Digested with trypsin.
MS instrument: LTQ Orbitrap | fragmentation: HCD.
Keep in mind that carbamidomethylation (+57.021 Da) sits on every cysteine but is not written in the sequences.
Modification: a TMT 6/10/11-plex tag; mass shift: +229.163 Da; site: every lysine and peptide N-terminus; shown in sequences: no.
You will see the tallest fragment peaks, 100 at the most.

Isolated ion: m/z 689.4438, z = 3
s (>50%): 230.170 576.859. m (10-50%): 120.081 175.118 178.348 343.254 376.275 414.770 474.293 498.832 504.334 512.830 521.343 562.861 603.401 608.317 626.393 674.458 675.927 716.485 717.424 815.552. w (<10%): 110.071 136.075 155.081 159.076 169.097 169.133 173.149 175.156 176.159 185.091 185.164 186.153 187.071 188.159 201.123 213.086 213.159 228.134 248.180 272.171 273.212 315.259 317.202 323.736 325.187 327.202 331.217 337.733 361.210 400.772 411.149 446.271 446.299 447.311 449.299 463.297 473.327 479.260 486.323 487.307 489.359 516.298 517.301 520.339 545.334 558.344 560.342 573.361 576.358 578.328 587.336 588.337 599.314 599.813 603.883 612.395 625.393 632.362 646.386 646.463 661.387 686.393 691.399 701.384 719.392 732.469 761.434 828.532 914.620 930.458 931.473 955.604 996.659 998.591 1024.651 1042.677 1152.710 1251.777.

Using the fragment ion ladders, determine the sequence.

Converting the precursor at m/z 689.4438 (3+) to neutral mass gives 2065.310 Da.

y series, read from the C-terminus, beginning at water plus a proton (19.018):
y1 376.275: +357.257 = K(+229.16)
y2 504.334: +128.059 = Q
y3 603.401: +99.067 = V
y4 716.485: +113.084 = L/I
y5 815.552: +99.067 = V
y6 914.620: +99.068 = V
y7 1042.677: +128.057 = Q
The last y ion falls 1023.64 short of MH+, which corresponds to residues left unassigned

b series | from N-terminus | start H+ (1.007):
b1 317.202: +316.195 = S with the terminal +229.16
b2 674.458: +357.256 = K(+229.16)
b4 828.532: +154.074 = possibly G + P
b6 1024.651: +196.119 = possibly P + V
b7 1152.710: +128.059 = Q
b8 1251.777: +99.067 = V

That gives SK{154.074}{196.119}QVVLVQK; these steps do not settle the rest. L = Leu or Ile.

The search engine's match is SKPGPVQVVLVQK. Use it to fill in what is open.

154.074: PG, 154.074 by calculation
196.119: PV, 196.121 by calculation
The whole peptide comes to 2065.323 Da, against 2065.310 measured.

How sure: 99%
Assigned peaks: 155.081 PG internal, 185.164 VL-CO internal, 213.159 VL internal, 228.134 VQ internal, 230.170 cleaved tag, 317.202 b_1, 325.187 PVQ internal, 327.202 VQV internal, 337.733 b_2^2+, 376.275 y_1, 414.770 b_4^2+, 449.299 y_6-NH3^2+, 463.297 b_5^2+, 479.260 PGPVQ internal, 486.323 y_2-H2O, 487.307 y_2-NH3, 504.334 y_2, 512.830 b_6^2+, 562.861 y_8-NH3^2+, 576.859 b_7^2+, 578.328 PGPVQV internal, 603.401 y_3, 626.393 b_8^2+, 646.463 a_2, 674.458 b_2, 675.927 b_9^2+, 716.485 y_4, 732.469 b_10^2+, 815.552 y_5, 828.532 b_4, 914.620 y_6, 996.659 a_6, 1024.651 b_6, 1042.677 y_7, 1152.710 b_7, 1251.777 b_8